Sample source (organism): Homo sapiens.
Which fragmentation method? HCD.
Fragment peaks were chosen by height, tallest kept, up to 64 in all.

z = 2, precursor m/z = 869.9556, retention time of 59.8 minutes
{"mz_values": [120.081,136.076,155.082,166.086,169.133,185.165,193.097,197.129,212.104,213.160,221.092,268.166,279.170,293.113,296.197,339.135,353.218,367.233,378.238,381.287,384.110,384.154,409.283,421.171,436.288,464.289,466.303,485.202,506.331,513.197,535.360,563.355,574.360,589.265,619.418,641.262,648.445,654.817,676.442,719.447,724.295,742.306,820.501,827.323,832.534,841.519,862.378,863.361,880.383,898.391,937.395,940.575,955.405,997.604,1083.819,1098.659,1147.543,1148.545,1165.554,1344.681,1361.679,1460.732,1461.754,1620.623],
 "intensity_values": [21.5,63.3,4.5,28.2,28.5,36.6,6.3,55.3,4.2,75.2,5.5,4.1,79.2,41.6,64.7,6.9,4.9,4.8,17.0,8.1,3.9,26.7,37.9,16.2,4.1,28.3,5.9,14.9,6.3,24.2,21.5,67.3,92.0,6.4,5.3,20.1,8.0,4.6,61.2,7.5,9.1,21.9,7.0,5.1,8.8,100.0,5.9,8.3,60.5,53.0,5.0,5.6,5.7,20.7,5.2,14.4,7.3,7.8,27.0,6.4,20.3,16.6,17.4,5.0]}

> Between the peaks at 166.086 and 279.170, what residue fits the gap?
The observed gap, 113.084, agrees with the residue mass of leucine or isoleucine (L/I), 113.084.

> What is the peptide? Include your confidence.
GYYEQTGVGPLPVVLF
Estimated confidence: secure, 99%

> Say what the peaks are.
120.08 (imm. F); 136.08 (imm. Y); 155.08 (int(GP)); 166.09 (y1); 169.13 (int(PV-CO)); 185.17 (int(VL-CO)); 193.10 (a2); 197.13 (int(PV)); 213.16 (int(VL)); 221.09 (b2); 268.17 (int(GPL)); 279.17 (y2); 293.11 (int(YE)); 296.20 (int(PVV)); 367.23 (int(VGPL)); 378.24 (y3); 384.15 (b3); 409.28 (int(LPVV)); 421.17 (int(YEQ)); 485.20 (a4); 506.33 (int(PLPVV)); 513.20 (b4); 574.36 (y5); 619.42 (int(PLPVVL)); 641.26 (b5); 724.30 (b6-H2O); 742.31 (b6); 841.52 (y8); 880.38 (b8-H2O); 898.39 (b8); 937.40 (b9-H2O); 940.58 (y9); 955.41 (b9); 997.60 (y10); 1098.66 (y11); 1147.54 (b11-H2O); 1148.55 (b11-NH3); 1165.55 (b11); 1361.68 (b13); 1460.73 (b14)

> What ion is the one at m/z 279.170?
Ion y2 is the peak at m/z 279.170: the last 2 residues (LF), charge 1+.